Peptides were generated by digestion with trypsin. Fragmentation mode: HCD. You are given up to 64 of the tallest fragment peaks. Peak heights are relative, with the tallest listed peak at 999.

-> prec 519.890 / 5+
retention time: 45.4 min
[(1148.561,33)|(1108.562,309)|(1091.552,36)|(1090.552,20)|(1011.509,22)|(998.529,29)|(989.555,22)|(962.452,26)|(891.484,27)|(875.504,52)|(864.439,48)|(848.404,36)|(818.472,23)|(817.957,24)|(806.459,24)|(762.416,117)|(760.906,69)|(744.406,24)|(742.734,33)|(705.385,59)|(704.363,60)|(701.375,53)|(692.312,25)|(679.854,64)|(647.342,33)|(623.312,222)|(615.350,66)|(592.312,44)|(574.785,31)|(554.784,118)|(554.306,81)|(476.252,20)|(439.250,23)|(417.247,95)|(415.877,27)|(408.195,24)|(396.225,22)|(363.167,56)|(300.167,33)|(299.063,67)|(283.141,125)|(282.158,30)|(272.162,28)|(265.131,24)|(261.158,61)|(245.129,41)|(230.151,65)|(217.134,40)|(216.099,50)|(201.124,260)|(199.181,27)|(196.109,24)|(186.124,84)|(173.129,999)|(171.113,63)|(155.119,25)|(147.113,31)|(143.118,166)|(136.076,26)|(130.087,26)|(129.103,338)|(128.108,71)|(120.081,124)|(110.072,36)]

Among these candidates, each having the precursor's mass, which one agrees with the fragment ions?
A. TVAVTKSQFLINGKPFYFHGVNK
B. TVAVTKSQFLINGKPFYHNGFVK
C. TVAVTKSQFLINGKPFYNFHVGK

A
b and y ions matched in the spectrum: 15 for A, 12 for B and 12 for C.

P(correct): 0.99
Explained peaks:
147.113 y1
261.158 y2
417.247 y4
554.306 y5
701.375 y6
864.439 y7
1011.509 y8
1108.562 y9
554.784 y9^2+
647.342 y11^2+
704.363 y12^2+
760.906 y13^2+
998.529 y17^2+
201.124 b2
272.162 b3
129.103 y1-H2O
130.087 y1-NH3
173.129 a2
143.118 internal-VA-CO
171.113 internal-VA
186.124 internal-GK
216.099 internal-SQ
217.134 internal-PF-CO
230.151 internal-TK
245.129 internal-PF
300.167 internal-NGK
363.167 internal-SQF
408.195 internal-PFY
476.252 internal-SQFL
110.072 H immonium
120.081 F immonium
136.076 Y immonium